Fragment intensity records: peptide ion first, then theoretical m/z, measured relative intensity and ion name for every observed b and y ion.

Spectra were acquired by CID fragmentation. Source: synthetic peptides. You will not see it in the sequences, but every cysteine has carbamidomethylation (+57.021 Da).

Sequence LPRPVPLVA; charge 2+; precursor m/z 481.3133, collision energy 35
189.123 8 y(2)+
211.144 2 b(2)+
330.713 4 b(6)++
367.245 2 b(3)+
387.255 12 b(7)++
399.260 13 y(4)+
424.771 3 y(8)++
436.789 100 b(8)++
464.298 4 b(4)+
563.366 16 b(5)+
595.381 1 y(6)+
773.503 36 b(7)+

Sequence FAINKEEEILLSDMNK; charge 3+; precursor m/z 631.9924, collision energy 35
261.156 2 y(2)+
287.671 1 b(5)++
332.197 1 b(3)+
354.173 2 y(6)++
392.196 3 y(3)+
410.715 4 y(7)++
416.714 1 b(7)++
446.240 1 b(4)+
467.257 3 y(8)++
481.235 6 b(8)++
507.223 15 y(4)+
531.779 2 y(9)++
537.777 38 b(9)++
574.335 4 b(5)+
594.255 100 y(5)+
596.300 5 y(10)++
650.861 31 b(11)++
694.377 23 b(12)++
703.377 8 b(6)+
707.339 36 y(6)+
751.891 7 b(13)++
781.890 2 y(13)++
817.411 9 b(14)++
820.423 13 y(7)+
832.420 2 b(7)+
838.432 6 y(14)++
873.951 1 y(15)++
874.432 13 b(15)++
933.507 3 y(8)+
961.463 6 b(8)+
1074.547 9 b(9)+
1187.631 4 b(10)+

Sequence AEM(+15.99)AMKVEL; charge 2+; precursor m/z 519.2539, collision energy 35
201.087 15 b(2)+
261.145 12 y(2)+
339.651 3 b(6)++
348.122 16 b(3)+
360.213 10 y(3)+
389.185 4 b(7)++
419.159 100 b(4)+
453.707 93 b(8)++
483.735 8 y(8)++
488.308 41 y(4)+
550.200 39 b(5)+
619.348 27 y(5)+
678.295 14 b(6)+
690.385 48 y(6)+
777.363 63 b(7)+
837.421 39 y(7)+
906.406 83 b(8)+

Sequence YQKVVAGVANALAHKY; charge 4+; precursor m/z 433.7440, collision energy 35
182.081 2 y(1)+
259.640 2 y(4)++
260.150 2 b(4)++
272.817 2 y(7)+++
292.129 10 b(2)+
296.496 14 y(8)+++
310.176 19 y(2)+
316.182 3 y(5)++
329.519 4 y(9)+++
345.203 9 b(6)++
348.526 3 y(10)+++
351.700 3 y(6)++
372.205 22 y(11)+++
373.713 4 b(7)++
405.228 10 y(12)+++
408.722 13 y(7)++
420.224 4 b(3)+
423.248 5 b(8)++
444.240 29 y(8)++
447.235 6 y(3)+
458.766 2 b(9)++
474.933 1 b(14)+++
480.949 35 y(14)+++
493.775 22 y(9)++
515.788 13 b(10)++
518.272 58 y(4)+
519.293 17 b(4)+
522.285 100 y(10)++
523.635 24 y(15)+++
551.306 18 b(11)++
557.804 63 y(11)++
607.338 9 y(12)++
607.848 6 b(12)++
618.361 11 b(5)+
631.356 5 y(5)+
656.872 3 y(13)++
689.398 4 b(6)+
702.393 2 y(6)+
746.420 4 b(7)+

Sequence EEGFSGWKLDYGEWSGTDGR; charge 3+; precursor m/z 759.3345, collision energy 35
232.140 10 y(2)+
259.092 4 b(2)+
316.114 3 b(3)+
347.167 13 y(3)+
389.678 15 y(7)++
448.215 9 y(4)+
454.199 7 y(8)++
461.209 6 b(8)++
463.182 4 b(4)+
482.710 8 y(9)++
505.237 76 y(5)+
517.751 4 b(9)++
550.214 4 b(5)+
564.241 8 y(10)++
575.264 6 b(10)++
592.269 100 y(6)+
607.236 9 b(6)+
621.755 8 y(11)++
656.796 3 b(11)++
678.297 21 y(12)++
685.307 5 b(12)++
742.344 26 y(13)++
749.828 57 b(13)++
778.348 56 y(7)+
793.315 8 b(7)+
835.384 8 y(14)++
842.868 34 b(14)++
863.895 17 y(15)++
886.384 37 b(15)++
907.390 55 y(8)+
914.894 5 b(16)++
921.410 7 b(8)+
964.412 20 y(9)+
965.418 15 b(17)++
980.945 14 y(17)++
1009.456 45 y(18)++
1022.932 8 b(18)++
1034.494 2 b(9)+
1051.442 2 b(19)++
1073.977 3 y(19)++
1127.475 8 y(10)+
1149.521 7 b(10)+
1242.502 3 y(11)+
1312.584 3 b(11)+
1355.586 1 y(12)+
1369.606 2 b(12)+
1498.649 5 b(13)+

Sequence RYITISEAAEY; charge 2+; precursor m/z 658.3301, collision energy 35
311.124 9 y(2)+
382.161 5 y(3)+
432.235 1 b(7)++
433.256 6 b(3)+
453.198 6 y(4)+
467.753 19 b(8)++
503.272 45 b(9)++
534.303 5 b(4)+
567.793 100 b(10)++
582.241 5 y(5)+
647.388 20 b(5)+
669.273 7 y(6)+
734.420 6 b(6)+
782.357 2 y(7)+
863.462 17 b(7)+
883.404 3 y(8)+
934.499 20 b(8)+
1005.536 38 b(9)+
1134.579 20 b(10)+

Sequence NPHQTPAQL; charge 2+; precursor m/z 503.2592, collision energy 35
260.160 5 y(2)+
331.198 1 y(3)+
373.683 4 b(7)++
428.250 46 y(4)+
437.712 100 b(8)++
446.238 2 y(8)++
477.220 2 b(4)+
529.298 2 y(5)+
578.268 24 b(5)+
746.358 10 b(7)+
794.416 2 y(7)+
874.417 3 b(8)+

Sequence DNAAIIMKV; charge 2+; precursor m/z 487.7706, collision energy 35
230.077 35 b(2)+
245.657 4 y(4)++
246.181 52 y(2)+
301.114 38 b(3)+
302.199 5 y(5)++
372.151 63 b(4)+
373.236 100 y(7)++
377.222 41 y(3)+
429.231 80 b(8)++
430.257 58 y(8)++
485.235 1 b(5)+
598.320 43 b(6)+
603.390 63 y(5)+
674.427 61 y(6)+
729.360 71 b(7)+
745.464 50 y(7)+
857.455 67 b(8)+
859.507 4 y(8)+

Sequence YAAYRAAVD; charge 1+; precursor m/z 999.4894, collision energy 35
469.208 1 b(4)+
531.289 2 y(5)+
625.309 18 b(5)+
694.352 2 y(6)+
696.346 5 b(6)+
765.389 4 y(7)+
767.383 17 b(7)+
836.426 2 y(8)+
866.452 100 b(8)+

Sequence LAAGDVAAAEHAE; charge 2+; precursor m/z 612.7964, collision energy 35
185.128 7 b(2)+
219.098 2 y(2)+
256.166 5 b(3)+
313.187 4 b(4)+
356.156 18 y(3)+
399.193 3 y(8)++
428.214 15 b(5)+
456.707 4 y(9)++
485.199 22 y(4)+
503.751 8 b(11)++
520.736 19 y(11)++
527.282 33 b(6)+
539.270 23 b(12)++
556.236 79 y(5)+
598.320 23 b(7)+
627.273 53 y(6)+
669.357 18 b(8)+
698.310 100 y(7)+
740.394 11 b(9)+
797.379 34 y(8)+
869.436 13 b(10)+
912.406 15 y(9)+
969.427 24 y(10)+
1006.495 7 b(11)+
1040.464 47 y(11)+
1077.532 4 b(12)+
1111.501 4 y(12)+